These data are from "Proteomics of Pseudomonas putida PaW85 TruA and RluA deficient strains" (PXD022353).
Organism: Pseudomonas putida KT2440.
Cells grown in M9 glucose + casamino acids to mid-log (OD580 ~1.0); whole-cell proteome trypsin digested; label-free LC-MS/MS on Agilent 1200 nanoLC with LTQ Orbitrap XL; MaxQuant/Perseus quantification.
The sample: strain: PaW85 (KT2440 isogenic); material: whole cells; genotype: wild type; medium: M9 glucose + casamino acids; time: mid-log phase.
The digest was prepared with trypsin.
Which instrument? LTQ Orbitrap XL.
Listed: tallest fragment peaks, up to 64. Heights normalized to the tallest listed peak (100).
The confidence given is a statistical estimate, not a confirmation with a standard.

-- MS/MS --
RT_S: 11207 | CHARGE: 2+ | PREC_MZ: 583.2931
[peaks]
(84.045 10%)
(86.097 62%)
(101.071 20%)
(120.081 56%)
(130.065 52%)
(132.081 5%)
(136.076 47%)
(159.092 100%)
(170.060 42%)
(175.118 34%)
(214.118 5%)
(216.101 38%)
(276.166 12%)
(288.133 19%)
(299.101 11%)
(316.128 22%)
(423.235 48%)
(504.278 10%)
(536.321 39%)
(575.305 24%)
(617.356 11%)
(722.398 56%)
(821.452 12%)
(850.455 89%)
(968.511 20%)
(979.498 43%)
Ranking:
#1 WEQWLFTR (99%)
Mods: none
Chemical formula: C57H76N14O13
Error: +0.0 ppm
Matched intensity: 69%
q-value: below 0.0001
Species: Pseudomonas putida
Measured neutral mass: 1164.572 Da
Identified fragments:
| m/z | ion |
|---|---|
| 84.045 | imm E-H2O |
| 86.097 | imm L/I |
| 101.071 | imm Q |
| 120.081 | imm F |
| 159.092 | imm W |
| 175.118 | y1 |
| 276.166 | y2 |
| 288.133 | a2 |
| 316.128 | b2 |
| 423.235 | y3 |
| 536.321 | y4 |
| 722.398 | y5 |
| 850.455 | y6 |
| 979.498 | y7 |